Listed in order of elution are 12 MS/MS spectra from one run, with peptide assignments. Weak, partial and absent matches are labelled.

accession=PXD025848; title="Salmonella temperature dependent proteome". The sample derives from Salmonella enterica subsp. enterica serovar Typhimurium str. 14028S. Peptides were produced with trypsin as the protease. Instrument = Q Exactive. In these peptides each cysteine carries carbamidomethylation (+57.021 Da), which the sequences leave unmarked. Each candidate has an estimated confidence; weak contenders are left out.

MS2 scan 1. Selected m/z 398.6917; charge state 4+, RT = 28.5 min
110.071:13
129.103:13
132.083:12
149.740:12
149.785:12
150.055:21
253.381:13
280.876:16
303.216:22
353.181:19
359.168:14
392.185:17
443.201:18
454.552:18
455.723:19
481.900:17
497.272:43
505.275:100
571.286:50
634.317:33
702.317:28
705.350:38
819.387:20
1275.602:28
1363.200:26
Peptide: MVRDAEANAESDRK
Posterior probability: 0.99
Mods: none | Mass error: -2.7 ppm
Fragment matches: y2+ 303.216, y4+ 505.275, y5+ 634.317, y6+ 705.350, y6++ 353.181, y7+ 819.387, y12+++ 454.552, b6+ 702.317, y1-H2O+ 129.103, int SDR 359.168

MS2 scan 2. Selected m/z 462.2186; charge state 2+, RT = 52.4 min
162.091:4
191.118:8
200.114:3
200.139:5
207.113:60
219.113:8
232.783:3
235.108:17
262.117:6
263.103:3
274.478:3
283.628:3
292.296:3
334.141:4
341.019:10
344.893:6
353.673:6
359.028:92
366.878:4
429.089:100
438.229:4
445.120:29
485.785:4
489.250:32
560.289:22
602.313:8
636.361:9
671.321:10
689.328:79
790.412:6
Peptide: SFEAPGGMK
Posterior probability: 0.90
Mods: none | Mass error: +0.9 ppm
Fragment matches: y5+ 489.250, y6+ 560.289, y7+ 689.328, b2+ 235.108, y7-H2O+ 671.321, a2+ 207.113

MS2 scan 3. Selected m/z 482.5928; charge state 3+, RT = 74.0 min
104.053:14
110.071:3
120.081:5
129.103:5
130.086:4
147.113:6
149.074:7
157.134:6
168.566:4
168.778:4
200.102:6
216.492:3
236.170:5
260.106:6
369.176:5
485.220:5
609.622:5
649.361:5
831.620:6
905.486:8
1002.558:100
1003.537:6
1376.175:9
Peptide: MQAIPMTLRGAEK
Posterior probability: 0.90
Mods: none | Mass error: +2.4 ppm
Fragment matches: y1+ 147.113, y8+ 905.486, y9+ 1002.558, b2+ 260.106, y1-H2O+ 129.103, y1-NH3+ 130.086, y12-NH3++ 649.361, int QA 200.102, imm(M) 104.053

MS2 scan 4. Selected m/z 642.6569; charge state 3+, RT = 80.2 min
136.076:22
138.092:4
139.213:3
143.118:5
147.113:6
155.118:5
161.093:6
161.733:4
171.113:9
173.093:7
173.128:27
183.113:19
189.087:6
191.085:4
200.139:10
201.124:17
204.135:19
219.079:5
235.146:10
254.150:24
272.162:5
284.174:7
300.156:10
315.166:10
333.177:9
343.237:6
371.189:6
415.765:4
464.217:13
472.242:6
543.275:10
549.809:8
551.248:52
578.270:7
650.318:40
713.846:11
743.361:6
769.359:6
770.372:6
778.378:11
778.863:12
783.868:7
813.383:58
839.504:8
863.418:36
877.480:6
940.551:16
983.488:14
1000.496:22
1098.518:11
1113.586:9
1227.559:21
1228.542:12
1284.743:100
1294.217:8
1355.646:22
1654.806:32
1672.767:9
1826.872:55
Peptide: VTAVEAKEDGIYVSMEGK
Posterior probability: 0.99
Mods: none | Mass error: +1.9 ppm
Fragment matches: y1+ 147.113, y2+ 204.135, y3+ 333.177, y4+ 464.217, y5+ 551.248, y6+ 650.318, y7+ 813.383, y9+ 983.488, y10+ 1098.518, y11+ 1227.559, y12+ 1355.646, y13++ 713.846, y14++ 778.378, y15+ 1654.806, y16++ 863.418, y17+ 1826.872, b2+ 201.124, b3+ 272.162, b9++ 472.242, b10+ 1000.496, b11+ 1113.586, y3-H2O+ 315.166, y14-H2O++ 769.359, b2-H2O+ 183.113, b3-H2O+ 254.150, a2+ 173.128, int AV-CO 143.118, int AV 171.113, int TA 173.093, int SM-CO 191.085, int AK 200.139, int SM 219.079, int AVE 300.156, imm(Y) 136.076

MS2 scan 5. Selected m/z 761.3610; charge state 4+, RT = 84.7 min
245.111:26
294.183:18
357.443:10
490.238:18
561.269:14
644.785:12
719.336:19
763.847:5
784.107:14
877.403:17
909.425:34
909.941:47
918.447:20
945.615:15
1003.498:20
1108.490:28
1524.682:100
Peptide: YRDERYPTQSPMPLTVACASPEMASGK
Posterior probability: 0.60
Fragment matches: y7+ 719.336, y9+ 877.403, y11+ 1108.490, b12+ 1524.682, b15++ 918.447, b17++ 1003.498, b15-H2O++ 909.425, b15-NH3++ 909.941

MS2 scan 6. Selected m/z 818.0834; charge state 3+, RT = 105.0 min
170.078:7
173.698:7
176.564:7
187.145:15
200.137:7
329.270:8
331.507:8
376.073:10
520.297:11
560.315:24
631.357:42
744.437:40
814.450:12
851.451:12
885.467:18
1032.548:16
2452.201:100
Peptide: TLESGRAVAFMMDDALLAGERAK
Posterior probability: 0.90
Mods: none | Mass error: +1.4 ppm
Fragment matches: y5+ 560.315, y6+ 631.357, y7+ 744.437, b8+ 814.450, b9+ 885.467, b10+ 1032.548, a2+ 187.145

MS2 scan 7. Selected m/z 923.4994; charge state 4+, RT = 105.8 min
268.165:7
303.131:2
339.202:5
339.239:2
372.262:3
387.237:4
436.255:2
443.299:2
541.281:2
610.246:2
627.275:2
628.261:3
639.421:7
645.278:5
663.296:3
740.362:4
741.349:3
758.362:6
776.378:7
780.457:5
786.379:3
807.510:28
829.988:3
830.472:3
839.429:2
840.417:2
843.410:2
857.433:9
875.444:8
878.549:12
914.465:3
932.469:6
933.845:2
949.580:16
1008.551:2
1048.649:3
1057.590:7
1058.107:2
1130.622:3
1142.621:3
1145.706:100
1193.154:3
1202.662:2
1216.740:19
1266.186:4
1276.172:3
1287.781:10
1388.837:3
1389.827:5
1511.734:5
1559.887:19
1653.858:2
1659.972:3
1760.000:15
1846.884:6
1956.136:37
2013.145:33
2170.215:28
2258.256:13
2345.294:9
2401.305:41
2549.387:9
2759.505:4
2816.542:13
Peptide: TNSSSSVLVGPLFGSSGTGPVTVGNTAAPVAAPAPVAPKK
Posterior probability: 0.99
Mods: none | Mass error: +1.5 ppm
Fragment matches: y3+ 372.262, y4+ 443.299, y6+ 639.421, y8+ 807.510, y9+ 878.549, y10+ 949.580, y11+ 1048.649, y12+ 1145.706, y13+ 1216.740, y14+ 1287.781, y15+ 1388.837, y17+ 1559.887, y17++ 780.457, y18++ 829.988, y19+ 1760.000, y21+ 1956.136, y22+ 2013.145, y23++ 1057.590, y25+ 2258.256, y26+ 2345.294, y28+ 2549.387, y30+ 2759.505, y31+ 2816.542, b3+ 303.131, b7+ 663.296, b8+ 776.378, b9+ 875.444, b10+ 932.469, b12+ 1142.621, y27-NH3++ 1193.154, y28-H2O++ 1266.186, b7-H2O+ 645.278, b8-H2O+ 758.362, b9-H2O+ 857.433, b10-H2O+ 914.465, int GPL 268.165, int AAPV 339.202, int PVAAP 436.255

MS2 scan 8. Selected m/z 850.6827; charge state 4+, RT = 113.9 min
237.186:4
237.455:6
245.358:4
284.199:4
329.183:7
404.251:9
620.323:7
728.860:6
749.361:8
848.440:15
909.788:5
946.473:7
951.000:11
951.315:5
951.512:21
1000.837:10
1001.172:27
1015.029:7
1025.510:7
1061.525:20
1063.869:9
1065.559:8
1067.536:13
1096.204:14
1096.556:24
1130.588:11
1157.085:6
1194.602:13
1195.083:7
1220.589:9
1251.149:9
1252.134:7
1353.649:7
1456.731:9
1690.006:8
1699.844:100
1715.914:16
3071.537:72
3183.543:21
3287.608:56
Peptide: LSQAFQSHLEETQGQIERIDQIVESESGIK
Posterior probability: 0.90
Mods: none | Mass error: +1.9 ppm
Fragment matches: y4+ 404.251, y6+ 620.323, y7+ 749.361, y8+ 848.440, y15+ 1715.914, y17++ 951.000, y18++ 1015.029, y19++ 1065.559, y21++ 1194.602, y22++ 1251.149, y26+++ 1000.837, y27+ 3071.537, y29+++ 1096.204, b3+ 329.183, b12-H2O+ 1353.649, y26+++ iso1 1001.172

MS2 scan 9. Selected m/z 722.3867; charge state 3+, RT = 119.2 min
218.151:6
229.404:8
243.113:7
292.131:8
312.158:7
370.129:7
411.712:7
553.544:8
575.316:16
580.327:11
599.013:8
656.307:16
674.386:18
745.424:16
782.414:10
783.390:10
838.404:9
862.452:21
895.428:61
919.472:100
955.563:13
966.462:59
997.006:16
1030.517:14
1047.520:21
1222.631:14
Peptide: IGLNFSLPLYQGGMVNSQVK
Posterior probability: 0.90
Mods: none | Mass error: +1.5 ppm
Fragment matches: y5+ 575.316, y6+ 674.386, y8+ 862.452, y9+ 919.472, y10+ 1047.520, b7+ 745.424, b9+ 955.563, y10-NH3+ 1030.517, int YQ 292.131

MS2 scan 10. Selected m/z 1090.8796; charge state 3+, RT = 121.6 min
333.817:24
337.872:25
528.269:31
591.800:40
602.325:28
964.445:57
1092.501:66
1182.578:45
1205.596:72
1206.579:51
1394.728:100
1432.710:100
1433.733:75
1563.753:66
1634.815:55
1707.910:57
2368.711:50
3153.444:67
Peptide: AIDQVRADGQQLVNQAMGGILQDSINEMGAK
Posterior probability: 0.90
Mods: none | Mass error: +1.1 ppm
Fragment matches: y9+ 964.445, y10+ 1092.501, y11+ 1205.596, y14+ 1432.710, y15+ 1563.753, y16+ 1634.815, b11+ 1182.578, b11++ 591.800, b13+ 1394.728, b16+ 1707.910

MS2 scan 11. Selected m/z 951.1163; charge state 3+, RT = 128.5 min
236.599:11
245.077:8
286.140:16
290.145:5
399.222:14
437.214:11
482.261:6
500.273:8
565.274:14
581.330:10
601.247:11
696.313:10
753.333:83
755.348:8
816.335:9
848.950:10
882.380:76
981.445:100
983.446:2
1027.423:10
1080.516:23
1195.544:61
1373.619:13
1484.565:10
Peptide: EGVITVEDGTGLQDELDVVEGMQFDR
Posterior probability: 0.65
Also possible: EGVITVEEGSGLENELDVVEGMQFDR, probability 0.20
More than one peptide fits the precursor and some of the fragments.
Fragment matches for the first candidate: y2+ 290.145, y3+ 437.214, y4+ 565.274, y5+ 696.313, y6+ 753.333, y7+ 882.380, y8+ 981.445, y9+ 1080.516, y10+ 1195.544, b3+ 286.140, b4+ 399.222, b5+ 500.273, b5-H2O+ 482.261, b6-H2O+ 581.330, int ED 245.077

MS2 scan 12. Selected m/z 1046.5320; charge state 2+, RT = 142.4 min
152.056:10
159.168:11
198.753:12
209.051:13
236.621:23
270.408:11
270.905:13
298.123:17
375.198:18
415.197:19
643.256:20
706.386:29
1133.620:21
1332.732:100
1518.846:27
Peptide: (-17.03)-QYAPMSVAQQSLVLFAAER
Posterior probability: 0.90
Mods: cyclisation to pyroglutamate on the N-terminus | Mass error: +1.7 ppm
Fragment matches: y3+ 375.198, y6+ 706.386, y10+ 1133.620, y12+ 1332.732, y14+ 1518.846, b6-H2O+ 643.256, int PMSV 415.197